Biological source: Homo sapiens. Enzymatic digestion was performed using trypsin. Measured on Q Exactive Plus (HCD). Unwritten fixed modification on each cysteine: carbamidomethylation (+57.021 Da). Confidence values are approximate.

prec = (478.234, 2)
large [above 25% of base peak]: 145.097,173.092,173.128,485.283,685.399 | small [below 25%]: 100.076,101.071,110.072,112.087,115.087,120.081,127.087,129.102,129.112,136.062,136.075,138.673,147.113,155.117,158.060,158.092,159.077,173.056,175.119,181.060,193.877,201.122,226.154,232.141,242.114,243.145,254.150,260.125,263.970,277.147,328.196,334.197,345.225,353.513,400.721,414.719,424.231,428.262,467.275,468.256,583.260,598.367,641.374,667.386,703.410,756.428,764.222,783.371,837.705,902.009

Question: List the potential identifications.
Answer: TASIGT(+79.97)LGR, 99%

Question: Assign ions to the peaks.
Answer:
| m/z | ion |
|---|---|
| 112.087 | Imm-R-NH3 |
| 145.097 | a_2 |
| 158.092 | y_1-NH3 |
| 159.077 | AS internal |
| 173.092 | b_2 |
| 173.128 | SI-CO internal |
| 175.119 | y_1 |
| 201.122 | SI internal |
| 232.141 | y_2 |
| 242.114 | b_3-H2O |
| 243.145 | y_5-H3PO4++ |
| 260.125 | b_3 |
| 328.196 | y_3-NH3 |
| 345.225 | y_3 |
| 428.262 | y_4-H3PO4 |
| 485.283 | y_5-H3PO4 |
| 583.260 | y_5 |
| 598.367 | y_6-H3PO4 |
| 685.399 | y_7-H3PO4 |
| 783.371 | y_7 |

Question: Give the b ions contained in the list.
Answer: b2 and b3.

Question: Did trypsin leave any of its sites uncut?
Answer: Missed sites: 0.

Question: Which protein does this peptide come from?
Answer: Neogenin (NEO1, Q92859), residues 1399 to 1407.

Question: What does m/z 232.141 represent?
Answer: The ion observed at m/z 232.141 is y_2. It represents the last 2 residues (GR), charge 1+.